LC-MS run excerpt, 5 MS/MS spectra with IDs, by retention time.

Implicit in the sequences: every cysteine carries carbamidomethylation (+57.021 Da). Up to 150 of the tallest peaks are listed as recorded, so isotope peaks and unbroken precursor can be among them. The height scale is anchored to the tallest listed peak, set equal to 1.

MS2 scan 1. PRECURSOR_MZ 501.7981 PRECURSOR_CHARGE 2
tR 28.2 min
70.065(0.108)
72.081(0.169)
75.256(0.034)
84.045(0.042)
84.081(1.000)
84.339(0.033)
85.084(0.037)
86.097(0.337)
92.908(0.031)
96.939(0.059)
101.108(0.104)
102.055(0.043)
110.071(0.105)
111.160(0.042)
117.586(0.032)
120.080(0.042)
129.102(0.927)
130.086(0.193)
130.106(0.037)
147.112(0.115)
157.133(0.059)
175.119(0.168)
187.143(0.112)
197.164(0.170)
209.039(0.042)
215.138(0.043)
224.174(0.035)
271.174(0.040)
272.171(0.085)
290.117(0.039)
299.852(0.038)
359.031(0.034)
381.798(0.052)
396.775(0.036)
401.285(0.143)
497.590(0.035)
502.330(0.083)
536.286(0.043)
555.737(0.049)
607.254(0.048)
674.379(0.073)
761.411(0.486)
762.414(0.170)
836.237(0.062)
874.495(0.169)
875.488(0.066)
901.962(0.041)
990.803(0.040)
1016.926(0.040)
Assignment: KISTGDLLR 99%
Chemical formula: C43H79N13O14 | Monoisotopic mass: 1001.5869 Da | Explained intensity: 46% | Order not fixed by the main ion series: T4-D6
Peak identities:
84.08,Imm-K-NH3
85.08,Imm-K-NH3+i
86.10,Imm-L/I
101.11,a1
175.12,y1
224.17,b2-H2O
271.17,y2-NH3
401.29,y3
674.38,y6
761.41,y7
762.41,y7+i
874.50,y8

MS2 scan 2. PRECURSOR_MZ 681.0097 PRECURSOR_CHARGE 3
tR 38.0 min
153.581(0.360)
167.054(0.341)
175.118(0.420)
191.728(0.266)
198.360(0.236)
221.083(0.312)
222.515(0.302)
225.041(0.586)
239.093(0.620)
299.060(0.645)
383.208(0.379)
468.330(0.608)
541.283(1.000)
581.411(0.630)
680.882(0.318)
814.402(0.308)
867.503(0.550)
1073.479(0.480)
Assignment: RVVIIGGGDTGSDCLGTAHR 90%
Chemical formula: C83H141N29O29S | Monoisotopic mass: 2040.0171 Da | Explained intensity: 52% | Order not fixed by the main ion series: R1-I4, G6-D9, G11-D13, C14-L15, G16-T17, A18-H19
Peak identities:
175.12,y1
383.21,y3
468.33,b4
541.28,y5
581.41,b5
814.40,y7
867.50,b9
1073.48,y10

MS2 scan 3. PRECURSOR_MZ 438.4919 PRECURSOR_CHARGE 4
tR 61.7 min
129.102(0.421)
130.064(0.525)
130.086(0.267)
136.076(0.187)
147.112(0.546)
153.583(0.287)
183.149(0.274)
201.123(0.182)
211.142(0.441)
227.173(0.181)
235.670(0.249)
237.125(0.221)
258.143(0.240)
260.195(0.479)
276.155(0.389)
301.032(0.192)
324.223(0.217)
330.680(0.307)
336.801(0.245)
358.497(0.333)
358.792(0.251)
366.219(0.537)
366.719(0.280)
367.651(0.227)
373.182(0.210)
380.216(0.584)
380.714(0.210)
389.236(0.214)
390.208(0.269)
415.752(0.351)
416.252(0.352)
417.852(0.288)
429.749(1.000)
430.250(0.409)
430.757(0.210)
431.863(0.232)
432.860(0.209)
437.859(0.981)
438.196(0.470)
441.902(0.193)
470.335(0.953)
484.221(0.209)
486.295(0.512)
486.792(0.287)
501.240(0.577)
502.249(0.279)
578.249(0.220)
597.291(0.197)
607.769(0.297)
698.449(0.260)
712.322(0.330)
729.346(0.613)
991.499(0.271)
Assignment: RRPYSVVLFDEIEK 99%
Chemical formula: C80H127N21O23 | Monoisotopic mass: 1749.9414 Da | Explained intensity: 30% | Order not fixed by the main ion series: R1-S5, F9-E11
Peak identities:
129.10,y1-H2O
130.09,y1-NH3
136.08,Imm-Y
147.11,y1
258.14,y2-H2O
276.16,y2
330.68,b5^2
380.22,b6^2
380.71,b6^2+i
389.24,y3
429.75,b7^2
430.25,b7^2+i
486.30,b8^2
486.79,b8^2+i

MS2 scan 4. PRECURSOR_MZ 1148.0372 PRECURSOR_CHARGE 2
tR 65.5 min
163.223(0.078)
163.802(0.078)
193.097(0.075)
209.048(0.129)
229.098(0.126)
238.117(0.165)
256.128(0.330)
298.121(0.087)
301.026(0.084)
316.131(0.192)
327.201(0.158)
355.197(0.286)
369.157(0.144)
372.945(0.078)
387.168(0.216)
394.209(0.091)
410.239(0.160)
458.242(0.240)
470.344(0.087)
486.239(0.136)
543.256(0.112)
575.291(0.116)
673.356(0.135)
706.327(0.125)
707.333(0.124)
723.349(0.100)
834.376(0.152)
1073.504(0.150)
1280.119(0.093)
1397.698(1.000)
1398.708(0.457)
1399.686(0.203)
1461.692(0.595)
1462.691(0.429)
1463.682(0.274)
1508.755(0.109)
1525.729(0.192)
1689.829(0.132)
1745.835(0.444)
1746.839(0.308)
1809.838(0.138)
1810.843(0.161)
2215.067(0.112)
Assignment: MPSAVGYQPNLSTEM[+15.9949]GALQER 90%
Chemical formula: C96H155N27O34S2 | Monoisotopic mass: 2294.0671 Da | Explained intensity: 74% | Order not fixed by the main ion series: M1-P2, P9-M15, G16-R21
Peak identities:
229.10,b2
238.12,int. PSA-H2O
256.13,int. PSA
298.12,b3-H2O
316.13,b3
355.20,int. PSAV
369.16,b4-H2O
387.17,b4
458.24,a5
486.24,b5
543.26,b6
673.36,y6
706.33,b7
834.38,b8
1073.50,y20-H2O^2
1397.70,y13-CH4SO
1398.71,y13-CH4SO+i
1461.69,y13
1462.69,y13+i
1463.68,y13+2i
1745.84,y16-CH4SO
1746.84,y16-CH4SO+i
1809.84,y16
1810.84,y16+i

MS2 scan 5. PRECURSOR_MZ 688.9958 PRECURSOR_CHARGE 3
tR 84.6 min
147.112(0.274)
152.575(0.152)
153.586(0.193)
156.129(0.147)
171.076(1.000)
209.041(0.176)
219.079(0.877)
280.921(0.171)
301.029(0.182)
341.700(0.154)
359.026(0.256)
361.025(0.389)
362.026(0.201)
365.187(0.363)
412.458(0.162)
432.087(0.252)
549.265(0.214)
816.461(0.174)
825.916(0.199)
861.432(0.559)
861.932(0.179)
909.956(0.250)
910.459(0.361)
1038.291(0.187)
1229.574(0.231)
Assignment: DMPAEERETLNGMLLSMK 90%
Chemical formula: C85H145N23O30S3 | Monoisotopic mass: 2063.9690 Da | Explained intensity: 42% | Order not fixed by the main ion series: D1-M2, E5-L15, S16-M17
Peak identities:
147.11,y1
219.08,a2
365.19,y3
825.92,y14^2
861.43,y15^2
861.93,y15^2+i
909.96,y16^2
910.46,y16^2+i

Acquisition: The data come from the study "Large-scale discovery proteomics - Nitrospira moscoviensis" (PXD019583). The sample was sourced from Nitrospira moscoviensis. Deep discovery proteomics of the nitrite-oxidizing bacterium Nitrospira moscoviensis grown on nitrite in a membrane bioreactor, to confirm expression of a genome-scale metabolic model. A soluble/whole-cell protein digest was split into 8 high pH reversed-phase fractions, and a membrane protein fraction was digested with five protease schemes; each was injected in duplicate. The sample: run type: fraction series; strain: M-1; genome: NZ_CP011801.1; material: cells; medium: NOB mineral salts medium with nitrite; setting: membrane bioreactor, steady state; extract: soluble protein fraction, high pH reversed-phase fractionated; fraction: high pH fraction 5. The digest was prepared with trypsin. The spectra were recorded on Q Exactive.